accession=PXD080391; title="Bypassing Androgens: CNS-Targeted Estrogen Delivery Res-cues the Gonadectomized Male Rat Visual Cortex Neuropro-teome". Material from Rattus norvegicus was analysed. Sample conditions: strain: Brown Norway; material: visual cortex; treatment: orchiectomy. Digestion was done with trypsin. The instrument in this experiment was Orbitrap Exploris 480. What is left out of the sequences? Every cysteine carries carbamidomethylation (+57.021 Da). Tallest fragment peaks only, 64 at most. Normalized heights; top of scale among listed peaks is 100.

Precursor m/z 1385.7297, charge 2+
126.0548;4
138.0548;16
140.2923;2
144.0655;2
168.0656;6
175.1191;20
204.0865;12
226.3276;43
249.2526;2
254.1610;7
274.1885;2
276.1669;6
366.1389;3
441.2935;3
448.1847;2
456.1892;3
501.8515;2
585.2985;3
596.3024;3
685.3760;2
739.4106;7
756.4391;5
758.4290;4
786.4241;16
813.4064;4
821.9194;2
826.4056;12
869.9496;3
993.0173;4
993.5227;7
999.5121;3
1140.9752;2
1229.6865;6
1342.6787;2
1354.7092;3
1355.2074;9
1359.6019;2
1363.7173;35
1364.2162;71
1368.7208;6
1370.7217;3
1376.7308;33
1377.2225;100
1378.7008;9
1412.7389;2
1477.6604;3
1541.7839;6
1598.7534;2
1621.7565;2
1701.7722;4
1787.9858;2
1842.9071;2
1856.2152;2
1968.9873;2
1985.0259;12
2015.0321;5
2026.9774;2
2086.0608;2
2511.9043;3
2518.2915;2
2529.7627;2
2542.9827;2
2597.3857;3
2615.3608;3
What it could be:
1) RPLGNFTPPPTYAETLSTAPVASQVR, 90%
Theoretical neutral mass: 2769.4450 Da | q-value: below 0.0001 | Neutral mass: 2769.445 Da | Stretches of unproven order: R1-P2, L3-F6, P8-A13, L16-S17, T18-A19, P20-Q24
Peak annotations:
y1 175.1191
b2 254.1610
y2 274.1885
b6 685.3760
y7-NH3 739.4106
y7 756.4391
a7 758.4290
b7 786.4241
b15-NH3²⁺ 813.4064
b15²⁺ 821.9194
b16-NH3²⁺ 869.9496
y19²⁺ 993.0173
y19²⁺ 13C 993.5227
b19-NH3²⁺ 999.5121
y12 1229.6865
p-H2O²⁺ 1376.7308
p-NH3²⁺ 1377.2225
b13 1412.7389
b14 1541.7839
b17 1842.9071
y19 1985.0259
b19 2015.0321
y20 2086.0608